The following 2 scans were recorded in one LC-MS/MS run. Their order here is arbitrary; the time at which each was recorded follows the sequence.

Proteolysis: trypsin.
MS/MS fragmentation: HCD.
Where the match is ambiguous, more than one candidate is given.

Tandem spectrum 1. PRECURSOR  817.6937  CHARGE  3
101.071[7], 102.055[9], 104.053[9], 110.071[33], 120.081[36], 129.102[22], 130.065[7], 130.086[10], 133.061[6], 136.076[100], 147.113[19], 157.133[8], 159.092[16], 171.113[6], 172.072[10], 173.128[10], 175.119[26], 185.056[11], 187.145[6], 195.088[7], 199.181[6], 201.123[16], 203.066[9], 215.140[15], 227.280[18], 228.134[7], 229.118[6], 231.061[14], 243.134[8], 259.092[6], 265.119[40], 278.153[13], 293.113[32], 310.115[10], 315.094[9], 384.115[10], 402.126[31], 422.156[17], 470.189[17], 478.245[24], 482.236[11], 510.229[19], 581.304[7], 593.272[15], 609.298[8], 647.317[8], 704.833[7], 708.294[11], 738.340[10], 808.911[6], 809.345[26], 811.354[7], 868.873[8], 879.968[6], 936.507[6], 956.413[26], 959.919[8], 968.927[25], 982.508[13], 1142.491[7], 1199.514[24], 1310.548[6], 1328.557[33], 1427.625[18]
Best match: DDNGISIDGHVEGWFTDDTAMR
Posterior probability: 0.99
Alternative assignments: nothing close
Matched peaks: 102.06 (E immonium), 104.05 (M immonium), 110.07 (H immonium), 120.08 (F immonium), 159.09 (W immonium), 171.11 (internal GI), 172.07 (internal NG), 173.13 (internal IS-CO), 175.12 (y1), 195.09 (internal GH), 201.12 (internal IS), 203.07 (a2), 229.12 (internal ID), 231.06 (b2), 310.12 (internal DGH), 384.12 (b4-H2O), 402.13 (b4), 478.25 (y4), 593.27 (y5), 708.29 (y6), 809.35 (y7), 811.35 (y14^2), 868.87 (y15^2), 956.41 (y8), 959.92 (y17-H2O^2), 968.93 (y17^2), 1142.49 (y9), 1199.51 (y10), 1310.55 (y11-H2O), 1328.56 (y11), 1427.63 (y12)
tR = 96.6 min

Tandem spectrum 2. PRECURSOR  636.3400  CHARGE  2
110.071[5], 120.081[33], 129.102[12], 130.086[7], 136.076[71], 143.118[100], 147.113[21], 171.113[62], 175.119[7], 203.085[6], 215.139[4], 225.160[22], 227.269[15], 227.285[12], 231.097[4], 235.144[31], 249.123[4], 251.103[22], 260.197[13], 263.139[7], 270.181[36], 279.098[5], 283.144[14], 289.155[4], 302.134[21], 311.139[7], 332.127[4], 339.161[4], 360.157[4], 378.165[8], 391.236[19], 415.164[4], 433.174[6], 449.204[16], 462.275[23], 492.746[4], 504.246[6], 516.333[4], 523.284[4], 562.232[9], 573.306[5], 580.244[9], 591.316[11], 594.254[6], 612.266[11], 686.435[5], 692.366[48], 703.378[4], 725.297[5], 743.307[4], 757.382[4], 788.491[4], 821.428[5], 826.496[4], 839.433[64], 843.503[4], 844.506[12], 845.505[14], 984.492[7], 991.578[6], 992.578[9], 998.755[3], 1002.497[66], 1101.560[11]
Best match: GLVYFTEAMLK
Posterior probability: 0.99
Alternative assignments: nothing close
Matched peaks: 120.08 (F immonium), 129.10 (y1-H2O), 130.09 (y1-NH3), 136.08 (Y immonium), 143.12 (a2), 147.11 (y1), 171.11 (b2), 203.09 (internal AM), 231.10 (internal TE), 235.14 (internal VY-CO), 249.12 (internal FT), 260.20 (y2), 263.14 (internal VY), 270.18 (b3), 283.14 (internal YF-CO), 302.13 (internal TEA), 311.14 (internal YF), 332.13 (internal EAM), 360.16 (internal FTE-H2O), 378.17 (internal FTE), 391.24 (y3), 433.17 (internal TEAM), 449.20 (internal FTEA), 462.28 (y4), 492.75 (y8-H2O^2), 573.31 (y5-H2O), 591.32 (y5), 692.37 (y6), 821.43 (y7-H2O), 839.43 (y7), 984.49 (y8-H2O), 1002.50 (y8), 1101.56 (y9)
tR = 58.7 min